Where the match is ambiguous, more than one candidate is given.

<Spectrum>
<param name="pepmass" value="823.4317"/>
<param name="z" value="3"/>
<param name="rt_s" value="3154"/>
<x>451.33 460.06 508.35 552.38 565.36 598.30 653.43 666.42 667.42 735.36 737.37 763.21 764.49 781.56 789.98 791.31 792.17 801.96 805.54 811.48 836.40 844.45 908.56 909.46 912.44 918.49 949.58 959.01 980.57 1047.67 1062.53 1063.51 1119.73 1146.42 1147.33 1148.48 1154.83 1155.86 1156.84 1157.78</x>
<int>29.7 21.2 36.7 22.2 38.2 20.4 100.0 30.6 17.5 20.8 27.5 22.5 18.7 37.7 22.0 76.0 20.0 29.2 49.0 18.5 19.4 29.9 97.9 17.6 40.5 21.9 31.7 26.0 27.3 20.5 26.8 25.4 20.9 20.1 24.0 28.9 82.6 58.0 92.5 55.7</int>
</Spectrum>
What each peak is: y1 +K[TMTpro] at 451.33; y2 +T at 552.38; y3 +T at 653.43; y4 +Q at 781.56; y5 +H at 918.49; y5^2 at 460.06; b4 at 836.40; b5 +L at 949.58; b6 +L at 1062.53; b11^2 at 844.45; b12^2 +Q at 908.56; b13^2 +T at 959.01; y4-17 at 764.49
Interpretation: [TMTpro]-EC[Carbamidomethyl]ELLLQEC[Carbamidomethyl]AHQTTK[TMTpro]
Chance of being right: 99%
Modified residues: a TMTpro tag on the N-terminus, carbamidomethylation on C2, carbamidomethylation on C9 and a TMTpro tag on K15; Elemental formula: C92[13C]14H176N24[15N]4O34S2; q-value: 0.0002

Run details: The sample was taken from Homo sapiens. Cleavage enzyme: trypsin. The fragmentation method was CID, and the measurements were made on Orbitrap Eclipse. Fragment m/z values are accurate only to about 0.5.